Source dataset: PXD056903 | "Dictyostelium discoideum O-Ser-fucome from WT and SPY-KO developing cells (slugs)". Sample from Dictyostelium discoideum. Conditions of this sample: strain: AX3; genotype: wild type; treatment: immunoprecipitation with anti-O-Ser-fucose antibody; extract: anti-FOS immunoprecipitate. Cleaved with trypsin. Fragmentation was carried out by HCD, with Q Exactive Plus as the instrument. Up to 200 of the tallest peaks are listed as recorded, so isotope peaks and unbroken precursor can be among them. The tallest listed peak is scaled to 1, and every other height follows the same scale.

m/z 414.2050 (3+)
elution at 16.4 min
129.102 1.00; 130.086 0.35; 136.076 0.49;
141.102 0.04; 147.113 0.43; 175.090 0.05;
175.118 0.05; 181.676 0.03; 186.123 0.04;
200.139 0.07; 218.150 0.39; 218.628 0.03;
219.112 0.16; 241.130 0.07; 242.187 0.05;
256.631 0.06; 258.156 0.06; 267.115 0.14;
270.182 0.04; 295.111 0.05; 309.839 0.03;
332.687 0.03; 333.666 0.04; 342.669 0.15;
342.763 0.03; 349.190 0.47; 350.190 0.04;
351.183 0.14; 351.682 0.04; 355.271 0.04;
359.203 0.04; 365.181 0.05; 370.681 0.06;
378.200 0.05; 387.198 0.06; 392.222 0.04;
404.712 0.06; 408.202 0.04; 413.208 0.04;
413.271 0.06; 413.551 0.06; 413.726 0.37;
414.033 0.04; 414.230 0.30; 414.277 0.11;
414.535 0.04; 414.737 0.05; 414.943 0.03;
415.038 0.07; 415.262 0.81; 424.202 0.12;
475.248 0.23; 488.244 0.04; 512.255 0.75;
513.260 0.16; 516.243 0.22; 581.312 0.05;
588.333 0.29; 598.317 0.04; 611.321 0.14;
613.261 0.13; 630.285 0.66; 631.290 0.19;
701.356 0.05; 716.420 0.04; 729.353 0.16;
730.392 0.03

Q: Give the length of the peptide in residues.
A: 10 residues in total.

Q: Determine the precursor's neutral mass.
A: Mass (neutral) 1239.593 Da, computed as (m/z − 1.00728) × 3.

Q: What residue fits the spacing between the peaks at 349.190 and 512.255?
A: Difference 163.065, in line with tyrosine (Y) (residue mass 163.063).

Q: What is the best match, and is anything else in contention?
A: TREENVYMAK
Confidence in the match: 99%

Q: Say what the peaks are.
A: y1 = 147.11, y2 = 218.15, y3 = 349.19, y4 = 512.26, y4 2+ = 256.63, y5 = 611.32, b2 = 258.16, b3 = 387.20, b4 = 516.24, b5 = 630.29, b6 = 729.35, b6 2+ = 365.18, y1-H2O = 129.10, y1-NH3 = 130.09, y2-H2O = 200.14, b2-NH3 = 241.13, b5-NH3 = 613.26, a3 = 359.20, a4 = 488.24, a6 = 701.36, prec-H2O 3+ = 408.20, YM-CO internal = 267.12, YM internal = 295.11, Y immonium = 136.08, y3 M+1 = 350.19, y4 M+1 = 513.26, b5 M+1 = 631.29

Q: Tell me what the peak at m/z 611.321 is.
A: m/z 611.321 is assigned as y5, that is, the last 5 residues (VYMAK), charge 1+.

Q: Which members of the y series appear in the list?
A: y1, y2, y3, y4 and y5.

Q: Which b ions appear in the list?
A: b2, b3, b4, b5 and b6.